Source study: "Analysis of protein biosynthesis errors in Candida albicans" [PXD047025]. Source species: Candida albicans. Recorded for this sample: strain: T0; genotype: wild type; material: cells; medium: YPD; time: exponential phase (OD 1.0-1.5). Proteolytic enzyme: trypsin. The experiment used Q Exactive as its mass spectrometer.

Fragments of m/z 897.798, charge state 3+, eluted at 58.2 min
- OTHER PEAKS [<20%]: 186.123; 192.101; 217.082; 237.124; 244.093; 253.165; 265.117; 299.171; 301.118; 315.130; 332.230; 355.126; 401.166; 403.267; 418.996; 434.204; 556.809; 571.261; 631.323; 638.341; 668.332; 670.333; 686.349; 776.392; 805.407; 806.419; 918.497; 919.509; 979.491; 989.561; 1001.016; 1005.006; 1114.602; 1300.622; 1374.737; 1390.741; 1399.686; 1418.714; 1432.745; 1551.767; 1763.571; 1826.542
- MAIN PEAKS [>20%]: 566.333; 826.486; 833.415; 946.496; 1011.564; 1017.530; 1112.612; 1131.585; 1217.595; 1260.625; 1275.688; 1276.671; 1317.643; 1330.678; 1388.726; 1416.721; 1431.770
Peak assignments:
  332.230 y3
  403.267 y4
  566.333 y5
  826.486 y7
  1011.564 y9
  1112.612 y10
  556.809 y10++
  1275.688 y11
  638.341 y11++
  1374.737 y12
  1431.770 y13
  686.349 b5
  833.415 b6
  946.496 b7
  1017.530 b8
  1131.585 b9
  1260.625 b10
  1317.643 b11
  1416.721 b12
  253.165 b2-NH3
  668.332 b5-H2O
  1300.622 b11-NH3
  1399.686 b12-NH3
  1388.726 a12
  186.123 internal-GK
  237.124 internal-YT-CO
  244.093 internal-NE
  265.117 internal-YT
  299.171 internal-IAN
  301.118 internal-NEG
  315.130 internal-ANE
  434.204 internal-TGQF
Candidate peptides:
1. LREE[Carbamidomethyl]TFIANEGVYTGQFIYAGKK - 0.35
2. LRE[Carbamidomethyl]ETFIANEGVYTGQFIYAGKK - 0.35
Same sequence; the site is what is uncertain.
Observed mass: 2690.372 Da